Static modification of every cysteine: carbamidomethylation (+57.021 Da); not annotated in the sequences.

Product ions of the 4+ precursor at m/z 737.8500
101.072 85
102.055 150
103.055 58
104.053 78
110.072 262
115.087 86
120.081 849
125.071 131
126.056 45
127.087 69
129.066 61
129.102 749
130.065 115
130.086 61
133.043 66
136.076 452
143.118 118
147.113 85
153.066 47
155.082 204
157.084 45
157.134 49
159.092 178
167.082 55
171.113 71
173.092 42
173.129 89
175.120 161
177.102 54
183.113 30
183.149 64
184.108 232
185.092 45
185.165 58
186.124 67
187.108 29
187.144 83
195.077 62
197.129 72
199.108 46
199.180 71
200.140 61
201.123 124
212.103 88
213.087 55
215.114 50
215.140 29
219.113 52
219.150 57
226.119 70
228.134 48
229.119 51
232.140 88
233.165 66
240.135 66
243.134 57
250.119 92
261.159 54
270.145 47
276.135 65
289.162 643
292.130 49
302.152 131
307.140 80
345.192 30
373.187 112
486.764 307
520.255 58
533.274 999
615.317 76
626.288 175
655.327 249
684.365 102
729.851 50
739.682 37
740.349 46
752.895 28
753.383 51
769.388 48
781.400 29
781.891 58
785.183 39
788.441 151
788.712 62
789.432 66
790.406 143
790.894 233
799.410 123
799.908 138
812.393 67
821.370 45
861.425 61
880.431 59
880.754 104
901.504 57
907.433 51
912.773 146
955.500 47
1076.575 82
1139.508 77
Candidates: {"N[Deamidated]PPGFAFVEFEDPRDAEDAVRGLDGKV": "30%", "NPPGFAFVEFEDPRDAEDAVRGLDGKV selected as M+1": "10%"}
The 1 Da shift has two readings: isotope or deamidation.
Ion assignments (first sequence): 102.055 = imm. E, 120.081 = imm. F, 185.092 = a2, 195.077 = b2-H2O, 213.087 = b2, 276.135 = int GFA, 292.130 = b3-H2O, 373.187 = int PGFA, 520.255 = int PGFAF, 533.274 = y15+++, 615.317 = y12++, 739.682 = y20+++, 788.712 = y21+++, 790.406 = y15-H2O++, 790.894 = y15-NH3++, 799.410 = y15++, 799.908 = y15++ isotope, 812.393 = y22+++, 861.425 = y23+++, 880.431 = y24+++, 912.773 = y25+++

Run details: Source species: Homo sapiens. Sample conditions: material: peripheral blood mononuclear cells; treatment: inflammatory stimulation; extract: nuclear proteins; method: Q Exactive LC-MS/MS. For these spectra the fragmentation method was HCD.